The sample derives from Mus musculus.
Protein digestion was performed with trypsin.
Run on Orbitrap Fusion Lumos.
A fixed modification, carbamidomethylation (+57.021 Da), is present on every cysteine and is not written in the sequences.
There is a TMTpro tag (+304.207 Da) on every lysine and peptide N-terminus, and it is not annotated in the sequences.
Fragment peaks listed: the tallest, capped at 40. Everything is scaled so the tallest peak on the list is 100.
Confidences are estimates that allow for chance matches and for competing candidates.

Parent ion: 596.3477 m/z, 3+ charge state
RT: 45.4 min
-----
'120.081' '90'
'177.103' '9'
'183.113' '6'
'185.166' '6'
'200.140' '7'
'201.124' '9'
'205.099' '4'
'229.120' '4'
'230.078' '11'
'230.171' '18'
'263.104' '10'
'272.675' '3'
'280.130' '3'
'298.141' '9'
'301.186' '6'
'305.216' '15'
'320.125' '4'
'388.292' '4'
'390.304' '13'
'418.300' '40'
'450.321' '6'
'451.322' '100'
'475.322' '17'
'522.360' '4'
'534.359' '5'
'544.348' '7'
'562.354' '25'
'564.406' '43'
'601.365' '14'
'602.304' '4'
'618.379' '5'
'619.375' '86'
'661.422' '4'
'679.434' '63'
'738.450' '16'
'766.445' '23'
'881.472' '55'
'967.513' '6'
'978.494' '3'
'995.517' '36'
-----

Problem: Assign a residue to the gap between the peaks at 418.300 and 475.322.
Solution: The distance between the peaks is 57.022, which fits the residue mass of glycine (G), 57.021.

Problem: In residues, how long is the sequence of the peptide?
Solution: Residues: 11.

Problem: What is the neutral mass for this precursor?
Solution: The m/z less the proton mass (1.00728), all multiplied by 3, is 1786.021 Da.

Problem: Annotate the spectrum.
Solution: 451.322 [y(1)] | 564.406 [y(2)] | 679.434 [y(3)] | 418.300 [b(1)] | 475.322 [b(2)] | 562.354 [b(3)] | 619.375 [b(4)] | 766.445 [b(5)] | 881.472 [b(6)] | 995.517 [b(7)] | 661.422 [y(3)-H2O] | 544.348 [b(3)-H2O] | 601.365 [b(4)-H2O] | 978.494 [b(7)-NH3] | 390.304 [a(1)] | 534.359 [a(3)] | 738.450 [a(5)] | 177.103 [GF-CO internal] | 201.124 [ID-CO internal] | 205.099 [GF internal] | 229.120 [ID internal] | 230.078 [DN internal] | 263.104 [FD internal] | 320.125 [GFD internal] | 120.081 [immonium F] | 305.216 [intact tag]

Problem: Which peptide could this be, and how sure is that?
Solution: IGSGFDNIDIK (99%)

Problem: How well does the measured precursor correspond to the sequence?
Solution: m/z (calc) = 596.3447; error = +5.1 ppm.